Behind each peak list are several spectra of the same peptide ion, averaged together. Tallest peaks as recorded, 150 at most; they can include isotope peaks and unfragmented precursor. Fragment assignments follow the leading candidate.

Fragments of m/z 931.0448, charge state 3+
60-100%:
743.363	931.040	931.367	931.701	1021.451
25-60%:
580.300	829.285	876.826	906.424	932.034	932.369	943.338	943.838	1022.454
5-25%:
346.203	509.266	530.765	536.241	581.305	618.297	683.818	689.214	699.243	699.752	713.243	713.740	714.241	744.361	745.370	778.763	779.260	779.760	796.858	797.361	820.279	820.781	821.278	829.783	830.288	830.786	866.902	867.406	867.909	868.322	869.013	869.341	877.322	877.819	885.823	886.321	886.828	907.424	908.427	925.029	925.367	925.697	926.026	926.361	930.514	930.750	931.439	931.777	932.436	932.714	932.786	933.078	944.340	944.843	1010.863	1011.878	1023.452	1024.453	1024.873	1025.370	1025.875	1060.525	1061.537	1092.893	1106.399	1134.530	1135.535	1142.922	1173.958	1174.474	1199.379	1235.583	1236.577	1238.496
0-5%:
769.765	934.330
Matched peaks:
y3	346.203
y4	509.266
y5	580.300
y5 isotope	581.305
y10 2+	618.297
y11 2+	683.818
b6	689.214
b12 2+	713.243
b12 2+ isotope	713.740
b12 2+ 2nd isotope	714.241
y6	743.363
y6 isotope	744.361
y6 2nd isotope	745.370
b13-H2O 2+	769.765
b13 2+	778.763
b13 2+ isotope	779.260
b13 2+ 2nd isotope	779.760
y13 2+	796.858
y13 2+ isotope	797.361
b14-H2O 2+	820.279
b14-H2O 2+ isotope	820.781
b14-H2O 2+ 2nd isotope	821.278
b14 2+	829.285
b14 2+ isotope	829.783
b14 2+ 2nd isotope	830.288
b14 2+ 3rd isotope	830.786
y21 3+	869.013
y21 3+ isotope	869.341
b15-H2O 2+	876.826
b15-H2O 2+ isotope	877.322
b15-H2O 2+ 2nd isotope	877.819
b15 2+	885.823
b15 2+ isotope	886.321
b15 2+ 2nd isotope	886.828
y7	906.424
y7 isotope	907.424
y7 2nd isotope	908.427
parent-H2O 3+	925.029
parent-H2O 3+ isotope	925.367
parent-H2O 3+ 2nd isotope	925.697
parent-H2O 3+ 3rd isotope	926.026
parent 3+	931.040
parent 3+ isotope	931.367
parent 3+ 2nd isotope	931.701
parent 3+ 3rd isotope	932.034
b16-H2O 2+	934.330
b16 2+	943.338
b16 2+ isotope	943.838
b16 2+ 2nd isotope	944.340
b16 2+ 3rd isotope	944.843
y8	1021.451
y8 isotope	1022.454
y8 2nd isotope	1023.452
y8 3rd isotope	1024.453
b17 2+	1024.873
b17 2+ isotope	1025.370
b17 2+ 2nd isotope	1025.875
b18 2+	1106.399
y9	1134.530
y9 isotope	1135.535
y19 2+	1173.958
y19 2+ isotope	1174.474
b10	1199.379
y10	1235.583
y20 2+	1238.496
Likeliest peptide: GEEEDEEEHDPEMTLDYYAYQAK
Reliability: 0.99
Explained intensity: 80%
Residues the ladder does not order: G1-E2, D5-E6, E7-D10, P11-E12, Q21-K23

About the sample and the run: The material is from Zea mays. How were the ions fragmented? By CID.